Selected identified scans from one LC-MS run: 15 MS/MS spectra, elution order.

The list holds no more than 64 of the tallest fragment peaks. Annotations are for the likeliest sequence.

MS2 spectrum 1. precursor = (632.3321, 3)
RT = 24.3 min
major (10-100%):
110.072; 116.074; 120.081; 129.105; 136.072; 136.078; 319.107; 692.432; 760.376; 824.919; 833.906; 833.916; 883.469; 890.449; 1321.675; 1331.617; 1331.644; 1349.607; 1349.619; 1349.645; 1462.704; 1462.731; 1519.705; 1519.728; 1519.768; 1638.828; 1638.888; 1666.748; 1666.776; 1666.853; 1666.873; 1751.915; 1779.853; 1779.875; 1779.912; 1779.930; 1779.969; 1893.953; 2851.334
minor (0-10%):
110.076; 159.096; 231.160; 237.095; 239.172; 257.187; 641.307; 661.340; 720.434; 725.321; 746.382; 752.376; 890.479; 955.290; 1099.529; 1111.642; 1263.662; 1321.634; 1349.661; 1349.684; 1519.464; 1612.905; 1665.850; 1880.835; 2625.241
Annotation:
b6	720.43
b11	1349.66
b12 +L	1462.73
b13 +G	1519.77
b13(2+)	760.38
b14 +F	1666.85
b14(2+)	833.92
b15 +L	1779.91
b15(2+)	890.45
b11-H2O	1331.64
b14-H2O(2+)	824.92
a6	692.43
a14	1638.83
a15	1751.92
immonium H	110.07
immonium F	120.08
immonium Y	136.08
Candidates, best first:
1) GRKLQHYTDSYLGFLP, probability 90%
Molecular formula: C88H131N23O24 | Protein match: N-acetylglucosamine-1-phosphotransferase subunits alpha/beta (GNPTAB, Q3T906) | Species: Homo sapiens

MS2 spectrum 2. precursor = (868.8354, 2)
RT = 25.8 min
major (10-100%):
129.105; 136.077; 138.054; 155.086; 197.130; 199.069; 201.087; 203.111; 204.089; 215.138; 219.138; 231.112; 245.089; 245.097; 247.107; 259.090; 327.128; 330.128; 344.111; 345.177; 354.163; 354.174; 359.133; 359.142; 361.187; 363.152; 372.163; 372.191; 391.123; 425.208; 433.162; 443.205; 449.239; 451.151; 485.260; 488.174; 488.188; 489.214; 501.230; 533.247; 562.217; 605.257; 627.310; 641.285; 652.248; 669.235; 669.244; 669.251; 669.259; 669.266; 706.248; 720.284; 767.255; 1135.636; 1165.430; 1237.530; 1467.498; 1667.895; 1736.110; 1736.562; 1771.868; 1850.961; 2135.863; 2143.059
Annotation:
y5	669.25
y9	1165.43
b2 +AE	201.09
b3 +E	330.13
b4 +L	443.21
y5-CH4SO	605.26
y6-CH4SO	720.28
y6-NH3	767.26
b4-H2O	425.21
b6-H2O	641.29
M[+15.9949]NE internal	391.12
immonium Y	136.08
Candidates, best first:
1) AEELESYMDPM[+15.9949]NEY, probability 90%
Molecular formula: C73H105N15O30S2 | Protein match: 45 kDa calcium-binding protein (SDF4, Q9BRK5) | Species: Homo sapiens

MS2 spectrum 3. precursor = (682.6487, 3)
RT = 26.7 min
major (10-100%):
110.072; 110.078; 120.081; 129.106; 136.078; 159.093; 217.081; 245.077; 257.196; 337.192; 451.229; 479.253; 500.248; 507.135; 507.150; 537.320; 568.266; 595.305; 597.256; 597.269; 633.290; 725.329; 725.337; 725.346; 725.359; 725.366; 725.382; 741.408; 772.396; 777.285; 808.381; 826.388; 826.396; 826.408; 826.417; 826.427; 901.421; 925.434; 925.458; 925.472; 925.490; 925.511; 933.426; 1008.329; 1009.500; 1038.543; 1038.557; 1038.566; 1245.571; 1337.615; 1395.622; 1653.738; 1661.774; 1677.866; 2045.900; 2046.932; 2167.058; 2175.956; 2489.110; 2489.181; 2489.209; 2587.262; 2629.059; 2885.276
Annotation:
y4	500.25
y6 +PQ	725.36
y7 +T	826.41
y8 +V	925.47
y9 +L	1038.56
y15(2+)	901.42
b2 +DE	245.08
b4 +M[+15.9949]D	507.14
y7-H2O	808.38
a2	217.08
p	2045.90
immonium H	110.07
immonium W	159.09
Candidates, best first:
1) DEM[+15.9949]DLSDWLVTPQESHK, probability 90%
Molecular formula: C87H132N22O33S | Protein match: Nuclear receptor coactivator 4 (NCOA4, Q13772) | Species: Homo sapiens

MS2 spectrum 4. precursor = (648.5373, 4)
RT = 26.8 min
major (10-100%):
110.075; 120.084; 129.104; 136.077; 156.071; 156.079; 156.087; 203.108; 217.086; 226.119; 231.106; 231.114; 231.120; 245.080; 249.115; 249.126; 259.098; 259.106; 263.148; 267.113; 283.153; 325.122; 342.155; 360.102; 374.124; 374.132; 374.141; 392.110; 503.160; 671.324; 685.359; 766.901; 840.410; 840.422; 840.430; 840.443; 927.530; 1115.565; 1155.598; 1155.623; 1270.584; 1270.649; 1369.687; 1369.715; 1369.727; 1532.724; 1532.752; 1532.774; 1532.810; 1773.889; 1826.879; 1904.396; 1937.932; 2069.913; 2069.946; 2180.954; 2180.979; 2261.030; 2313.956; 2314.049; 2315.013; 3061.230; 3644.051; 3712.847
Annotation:
y1 +H	156.08
y2 +W	342.16
y5 +ETV	671.32
y9	1155.62
y10 +D	1270.65
y11 +V	1369.72
y11(2+)	685.36
y12 +Y	1532.77
y12(2+)	766.90
y13(2+) +F	840.42
y14 +M[+15.9949]	1826.88
y18	2315.01
y15-H2O	1937.93
b2-H2O	259.11
b3-H2O	374.13
a2	249.13
DED internal	360.10
DEM[+15.9949] internal	392.11
immonium Y	136.08
Candidates, best first:
1) EFDEDEM[+15.9949]FYVDLDKKETVWH, probability 99%
Molecular formula: C117H163N25O40S | Protein match: HLA class II histocompatibility antigen, DP alpha 1 chain (HLA-DPA1, P20036) | Species: Homo sapiens

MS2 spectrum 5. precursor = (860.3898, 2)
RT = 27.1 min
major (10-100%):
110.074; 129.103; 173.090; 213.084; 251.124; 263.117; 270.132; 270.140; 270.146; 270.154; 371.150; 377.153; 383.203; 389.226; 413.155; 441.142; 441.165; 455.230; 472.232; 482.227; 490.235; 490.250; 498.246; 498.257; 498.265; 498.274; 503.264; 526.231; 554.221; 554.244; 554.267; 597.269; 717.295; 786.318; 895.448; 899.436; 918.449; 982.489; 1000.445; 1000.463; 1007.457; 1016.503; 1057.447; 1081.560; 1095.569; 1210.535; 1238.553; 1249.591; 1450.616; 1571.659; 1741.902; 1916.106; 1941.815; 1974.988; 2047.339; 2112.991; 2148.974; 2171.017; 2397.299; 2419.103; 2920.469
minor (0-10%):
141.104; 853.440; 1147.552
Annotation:
y2 +PG	173.09
y3 +P	270.15
y5 +PD	482.23
b4	554.24
b5 +Y	717.30
b10	1238.55
b12 +PD	1450.62
b6-H2O	786.32
b8-H2O	1000.46
a3	413.16
immonium H	110.07
Candidates, best first:
1) [+42.0106]-M[+15.9949]HNLYSITGYPDPPG, probability 90%
Molecular formula: C77H110N18O25S | Protein match: C-type lectin domain family 17, member A (CLEC17A, Q6ZS10) | Species: Homo sapiens

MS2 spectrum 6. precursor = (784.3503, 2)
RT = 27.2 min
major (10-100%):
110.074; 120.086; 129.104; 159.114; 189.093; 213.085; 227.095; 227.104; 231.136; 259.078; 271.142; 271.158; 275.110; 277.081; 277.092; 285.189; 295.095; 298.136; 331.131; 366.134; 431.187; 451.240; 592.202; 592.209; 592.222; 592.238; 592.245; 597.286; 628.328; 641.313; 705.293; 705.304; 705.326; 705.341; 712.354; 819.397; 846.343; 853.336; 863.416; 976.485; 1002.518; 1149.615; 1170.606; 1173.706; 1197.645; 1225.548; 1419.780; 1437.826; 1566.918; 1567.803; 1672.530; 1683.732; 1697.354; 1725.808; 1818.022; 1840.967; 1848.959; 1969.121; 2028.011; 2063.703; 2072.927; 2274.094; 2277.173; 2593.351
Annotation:
y2 +EM[+15.9949]	295.10
y3 +A	366.13
y5 +PE	592.22
y6 +L	705.30
b3 +TND	331.13
b9	976.49
y2-H2O	277.08
y6-CH4SO	641.31
Candidates, best first:
1) TNDSQLGFLPEAEM[+15.9949], probability 90%
Molecular formula: C66H102N16O26S | Protein match: High affinity cationic amino acid transporter 1 (SLC7A1, P30825) | Species: Homo sapiens

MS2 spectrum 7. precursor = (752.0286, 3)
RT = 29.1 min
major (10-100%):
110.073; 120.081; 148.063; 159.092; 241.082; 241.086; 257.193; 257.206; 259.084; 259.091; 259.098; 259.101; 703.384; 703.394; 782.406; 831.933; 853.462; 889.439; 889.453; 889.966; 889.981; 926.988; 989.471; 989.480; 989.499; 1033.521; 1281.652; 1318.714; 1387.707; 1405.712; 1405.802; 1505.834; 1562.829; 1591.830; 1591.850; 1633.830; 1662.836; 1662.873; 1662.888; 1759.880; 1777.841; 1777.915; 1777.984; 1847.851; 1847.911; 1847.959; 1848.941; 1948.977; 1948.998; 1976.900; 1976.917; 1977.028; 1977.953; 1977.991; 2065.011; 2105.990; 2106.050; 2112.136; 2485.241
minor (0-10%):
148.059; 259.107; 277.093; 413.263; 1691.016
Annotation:
y1 +E	148.06
b11	1318.71
b12(2+) +S	703.38
b13 +W	1591.83
b14 +A	1662.87
b14(2+)	831.93
b15 +D	1777.92
b15(2+)	889.45
b16 +A	1848.94
b17 +E	1977.99
b17(2+)	989.50
y2-H2O	259.09
b15-H2O	1759.88
immonium F	120.08
immonium W	159.09
Candidates, best first:
1) RPSLPRFISTYSWADAEEE, probability 90%
Molecular formula: C101H148N26O33 | Protein match: Inositol 1,4,5-triphosphate receptor associated 2 (IRAG2, Q12912) | Species: Homo sapiens

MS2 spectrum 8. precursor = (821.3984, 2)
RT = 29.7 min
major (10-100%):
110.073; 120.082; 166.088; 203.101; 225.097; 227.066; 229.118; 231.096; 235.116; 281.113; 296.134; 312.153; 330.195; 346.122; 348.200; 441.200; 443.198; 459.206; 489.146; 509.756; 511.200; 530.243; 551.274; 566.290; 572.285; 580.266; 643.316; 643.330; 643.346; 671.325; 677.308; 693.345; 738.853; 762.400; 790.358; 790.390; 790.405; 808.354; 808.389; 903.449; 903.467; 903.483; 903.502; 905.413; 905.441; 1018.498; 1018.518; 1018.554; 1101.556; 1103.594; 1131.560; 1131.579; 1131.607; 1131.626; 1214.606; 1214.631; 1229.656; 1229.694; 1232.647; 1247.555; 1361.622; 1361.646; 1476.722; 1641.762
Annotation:
y1 +F	166.09
y2 +D	281.11
y4 +TE	511.20
b3 +IPH	348.20
b5 +SH	572.29
b6 +A	643.33
b7 +F	790.41
b8 +I	903.48
b9 +D	1018.52
b9(2+)	509.76
b10 +L	1131.61
b10(2+)	566.29
b11 +T	1232.65
b13 +ED	1476.72
b13(2+)	738.85
b3-H2O	330.20
b11-H2O	1214.63
a7	762.40
a10	1103.59
SHA internal	296.13
TED internal	346.12
PHSH internal	459.21
PHSHA internal	530.24
immonium H	110.07
immonium F	120.08
Candidates, best first:
1) IPHSHAFIDLTEDF, probability 99%
Molecular formula: C76H108N18O23 | Protein match: T-cell immunomodulatory protein (ITFG1, Q8TB96) | Species: Homo sapiens

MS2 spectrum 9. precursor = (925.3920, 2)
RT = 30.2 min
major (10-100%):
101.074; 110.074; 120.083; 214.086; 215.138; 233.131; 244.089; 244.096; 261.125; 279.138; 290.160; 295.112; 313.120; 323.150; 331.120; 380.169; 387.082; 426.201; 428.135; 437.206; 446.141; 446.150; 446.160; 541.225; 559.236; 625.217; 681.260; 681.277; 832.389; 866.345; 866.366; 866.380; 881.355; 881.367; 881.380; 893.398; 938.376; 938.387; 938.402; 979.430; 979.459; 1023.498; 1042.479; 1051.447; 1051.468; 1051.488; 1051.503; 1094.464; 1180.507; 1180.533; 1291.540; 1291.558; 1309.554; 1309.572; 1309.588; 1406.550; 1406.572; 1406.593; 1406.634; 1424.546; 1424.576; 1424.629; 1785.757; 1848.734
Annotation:
y2 +M[+15.9949]L	279.14
y3 +F	426.20
y4 +D	541.23
y11	1291.56
b3 +DSQ	331.12
b4 +D	446.15
b5 +L	559.24
b8 +GQH	881.38
b9 +G	938.40
b10 +L	1051.49
b11 +E	1180.53
b12 +E	1309.57
b13 +D	1424.58
y2-CH4SO	215.14
y2-H2O	261.13
y9-CH4SO	1042.48
b3-H2O	313.12
b4-H2O	428.14
b13-H2O	1406.57
p-CH4SO(2+)	893.40
GQHG internal	380.17
immonium H	110.07
immonium F	120.08
Candidates, best first:
1) DSQDLGQHGLEEDFM[+15.9949]L, probability 90%
Molecular formula: C77H116N20O31S | Protein match: Serglycin (SRGN, P10124) | Species: Homo sapiens

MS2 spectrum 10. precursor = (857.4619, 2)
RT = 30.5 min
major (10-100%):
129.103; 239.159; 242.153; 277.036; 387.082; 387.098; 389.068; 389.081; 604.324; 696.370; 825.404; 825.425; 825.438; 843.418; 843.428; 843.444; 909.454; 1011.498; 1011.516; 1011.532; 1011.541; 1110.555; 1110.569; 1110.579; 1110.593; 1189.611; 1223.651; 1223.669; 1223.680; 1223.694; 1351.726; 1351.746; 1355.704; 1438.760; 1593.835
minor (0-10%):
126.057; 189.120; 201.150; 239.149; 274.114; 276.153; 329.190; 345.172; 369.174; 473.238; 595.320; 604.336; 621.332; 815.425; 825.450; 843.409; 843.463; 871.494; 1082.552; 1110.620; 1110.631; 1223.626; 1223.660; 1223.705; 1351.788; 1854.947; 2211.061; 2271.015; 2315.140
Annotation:
y2 +GL	189.12
y3 +S	276.15
y6 +LQS	604.34
y9 +PAV	871.49
b6	595.32
b7 +T	696.37
b8 +F	843.43
b10 +PA	1011.53
b11 +V	1110.59
b12 +L	1223.68
b13 +Q	1351.75
b14 +S	1438.76
y4-H2O	345.17
y5-H2O	473.24
b8-H2O	825.43
Candidates, best first:
1) LTSGVHTFPAVLQSSGL, probability 99%
Molecular formula: C77H124N20O24

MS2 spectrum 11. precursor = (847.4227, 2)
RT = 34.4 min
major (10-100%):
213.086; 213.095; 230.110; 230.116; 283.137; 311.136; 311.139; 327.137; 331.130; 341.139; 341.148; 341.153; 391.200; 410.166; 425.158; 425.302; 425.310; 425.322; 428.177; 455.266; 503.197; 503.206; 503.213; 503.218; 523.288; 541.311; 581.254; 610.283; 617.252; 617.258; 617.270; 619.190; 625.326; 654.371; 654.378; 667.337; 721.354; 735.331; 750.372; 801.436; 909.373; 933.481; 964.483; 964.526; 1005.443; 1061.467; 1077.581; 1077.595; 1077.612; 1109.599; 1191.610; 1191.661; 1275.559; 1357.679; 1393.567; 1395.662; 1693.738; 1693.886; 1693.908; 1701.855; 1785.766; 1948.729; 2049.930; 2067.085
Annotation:
y5	503.21
y6 +N	617.25
b6	654.38
b7 +F	801.44
b8 +Y	964.53
b9 +L	1077.60
b10 +N	1191.66
Candidates, best first:
1) VIIQAEFYLNPDQSG, probability 90%
Molecular formula: C77H116N18O25 | Protein match: HLA class II histocompatibility antigen, DR alpha chain (HLA-DRA, P01903) | Species: Homo sapiens

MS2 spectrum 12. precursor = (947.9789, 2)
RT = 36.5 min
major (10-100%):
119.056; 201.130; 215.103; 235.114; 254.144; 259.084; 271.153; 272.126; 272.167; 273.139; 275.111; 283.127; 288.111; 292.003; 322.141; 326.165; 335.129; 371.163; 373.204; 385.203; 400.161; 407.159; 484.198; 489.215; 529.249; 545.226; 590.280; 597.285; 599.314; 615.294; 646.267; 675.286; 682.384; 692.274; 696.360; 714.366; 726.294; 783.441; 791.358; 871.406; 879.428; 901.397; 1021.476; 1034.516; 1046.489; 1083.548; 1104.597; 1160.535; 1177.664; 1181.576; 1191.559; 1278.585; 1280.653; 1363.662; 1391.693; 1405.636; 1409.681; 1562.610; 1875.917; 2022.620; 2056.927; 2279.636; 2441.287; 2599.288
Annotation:
y10	1034.52
y11 +F	1181.58
y12 +V	1280.65
y13 +E	1409.68
b2 +DV	215.10
b3 +G	272.13
b4 +I	385.20
b6 +TE	615.29
b7 +V	714.37
b13	1405.64
y13-H2O	1391.69
b6-H2O	597.29
b7-H2O	696.36
b17-H2O(2+)	879.43
Candidates, best first:
1) DVGITEVFSDRADLSGIT, probability 90%
Molecular formula: C81H131N21O31 | Protein match: Alpha-1-antiproteinase (SERPINA1, P34955) | Species: Bos taurus

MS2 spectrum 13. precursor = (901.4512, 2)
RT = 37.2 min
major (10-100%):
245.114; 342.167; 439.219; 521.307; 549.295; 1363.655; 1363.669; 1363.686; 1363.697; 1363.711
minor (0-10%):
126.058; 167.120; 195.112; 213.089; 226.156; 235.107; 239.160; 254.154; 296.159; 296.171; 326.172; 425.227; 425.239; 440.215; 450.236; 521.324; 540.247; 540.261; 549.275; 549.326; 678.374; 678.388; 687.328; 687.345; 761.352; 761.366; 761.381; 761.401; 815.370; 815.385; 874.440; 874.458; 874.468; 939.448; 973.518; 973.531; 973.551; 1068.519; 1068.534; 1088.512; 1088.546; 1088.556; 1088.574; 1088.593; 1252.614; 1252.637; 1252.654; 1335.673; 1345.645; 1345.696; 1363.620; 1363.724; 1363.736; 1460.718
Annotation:
y2 +PE	245.11
y3 +P	342.17
y4 +P	439.22
b2 +PP	195.11
b3 +T	296.16
b5 +PG	450.24
b6 +V	549.30
b8 +PD	761.38
b9 +L	874.47
b10 +V	973.53
b11 +D	1088.56
b13 +FQ	1363.69
b14 +P	1460.72
y5-H2O	549.28
b13-H2O	1345.70
a2	167.12
a6	521.31
PDL internal	326.17
VPDL internal	425.24
PDLVD internal	540.26
Candidates, best first:
1) PPTPGVPDLVDFQPPPE, probability 99%
Molecular formula: C84H124N18O26 | Protein match: Interleukin-2 receptor subunit beta (IL2RB, P14784) | Species: Homo sapiens

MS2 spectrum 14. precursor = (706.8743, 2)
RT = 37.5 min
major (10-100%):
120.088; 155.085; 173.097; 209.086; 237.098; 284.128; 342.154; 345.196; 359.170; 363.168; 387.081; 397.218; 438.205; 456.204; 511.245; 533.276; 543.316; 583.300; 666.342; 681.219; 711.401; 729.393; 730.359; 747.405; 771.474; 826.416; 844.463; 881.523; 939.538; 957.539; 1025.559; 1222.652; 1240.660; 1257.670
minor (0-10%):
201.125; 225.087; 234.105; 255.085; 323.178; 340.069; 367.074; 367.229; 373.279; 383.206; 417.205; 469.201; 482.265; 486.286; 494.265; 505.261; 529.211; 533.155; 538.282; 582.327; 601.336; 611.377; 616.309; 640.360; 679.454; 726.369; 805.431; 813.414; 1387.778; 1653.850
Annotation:
y5	456.20
y7 +PI	666.34
y8 +F	813.41
b5	486.29
b7 +NF	747.41
b8 +P	844.46
b9 +I	957.54
b12 +PGE	1240.66
y3-H2O	284.13
y5-H2O	438.21
b4-H2O	367.23
b6-H2O	582.33
b6-NH3	583.30
b7-H2O	729.39
b9-H2O	939.54
b12-H2O	1222.65
NFP internal	359.17
TNF internal	363.17
Candidates, best first:
1) TLGITNFPIPGEPG, probability 90%
Molecular formula: C65H101N15O20 | Protein match: Actin-related protein 2/3 complex subunit 3 (ARPC3, O15145) | Species: Homo sapiens

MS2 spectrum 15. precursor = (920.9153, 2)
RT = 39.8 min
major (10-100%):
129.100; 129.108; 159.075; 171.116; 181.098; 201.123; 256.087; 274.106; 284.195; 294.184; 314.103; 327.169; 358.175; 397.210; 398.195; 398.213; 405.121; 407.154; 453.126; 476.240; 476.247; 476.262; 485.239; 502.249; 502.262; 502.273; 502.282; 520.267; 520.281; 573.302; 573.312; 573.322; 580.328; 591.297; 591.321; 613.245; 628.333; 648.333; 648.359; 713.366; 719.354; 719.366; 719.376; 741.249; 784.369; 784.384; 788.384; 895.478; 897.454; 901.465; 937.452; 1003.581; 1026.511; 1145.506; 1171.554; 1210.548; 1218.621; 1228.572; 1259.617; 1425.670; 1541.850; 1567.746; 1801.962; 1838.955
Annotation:
b5	520.28
b6 +A	591.32
b7 +G	648.33
b8 +A	719.38
b13	1218.62
y3-H2O	274.11
b5-H2O	502.26
b6-H2O	573.30
b9-H2O	788.38
b10-H2O	901.47
a2	181.10
a3	294.18
PTAG internal	327.17
PTAGAS internal	485.24
Candidates, best first:
1) [-17.0265]-QPLPTAGASLADLEDSADS, probability 90%
Molecular formula: C77H121N19O33 | Protein match: Integral membrane protein DGCR2/IDD (DGCR2, P98153) | Species: Homo sapiens

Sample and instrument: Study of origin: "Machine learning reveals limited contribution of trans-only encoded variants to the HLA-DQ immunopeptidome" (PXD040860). The biological material was derived from Homo sapiens. The sample: run type: fraction series; strain: IHW09084; material: HLA-homozygous B lymphoblastoid cells; medium: RPMI with 15% fetal bovine serum and sodium pyruvate; extract: HLA-DQ-bound peptides (SPVL3 antibody affinity eluate); fraction: RP-HPLC fraction 24. Note that the peptides were measured with no protease digestion. What were the spectra measured on? TripleTOF 5600.